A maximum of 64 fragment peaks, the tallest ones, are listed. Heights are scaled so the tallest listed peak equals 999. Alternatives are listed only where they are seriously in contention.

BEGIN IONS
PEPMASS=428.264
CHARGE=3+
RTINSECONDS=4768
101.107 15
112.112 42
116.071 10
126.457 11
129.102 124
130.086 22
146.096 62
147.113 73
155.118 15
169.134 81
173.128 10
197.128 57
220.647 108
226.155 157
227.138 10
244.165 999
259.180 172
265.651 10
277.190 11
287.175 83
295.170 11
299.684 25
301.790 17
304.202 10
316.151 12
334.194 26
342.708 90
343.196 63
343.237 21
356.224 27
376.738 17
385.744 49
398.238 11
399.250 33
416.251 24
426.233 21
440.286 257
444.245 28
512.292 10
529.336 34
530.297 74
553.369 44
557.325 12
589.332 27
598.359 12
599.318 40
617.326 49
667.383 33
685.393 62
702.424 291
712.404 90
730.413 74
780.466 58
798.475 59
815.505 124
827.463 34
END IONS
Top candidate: [Delta:H(2)C(2)]-IFKDSLLPVPK (prob. 85%)
Share of listed intensity explained: 68%
Bond coverage: 8 of 10
Organism: Sordaria macrospora
Observed mass: 1281.770 Da
Residues whose order the peaks leave open: I1-F2, K3-D4
Assignments:
147.113,y1+
244.165,y2+
343.237,y3+
440.286,y4+
220.647,y4++
553.369,y5+
277.190,y5++
287.175,b2+
530.297,b4+
265.651,b4++
617.326,b5+
730.413,b6+
129.102,y1-H2O+
130.086,y1-NH3+
226.155,y2-H2O+
227.138,y2-NH3+
599.318,b5-H2O+
712.404,b6-H2O+
112.112,a1+
259.180,a2+
589.332,a5+
169.134,internal PV-CO
197.128,internal PV
316.151,internal DSL
444.245,internal KDSL
101.107,imm. K

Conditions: The sample was sourced from Sordaria macrospora. The sample: strain: R19027 (wild type); genotype: wild type; genome: PRJNA391581; material: mycelium; time: 7 days; medium: BMM liquid medium; method: trypsin digestion, pH 8. Digested with trypsin.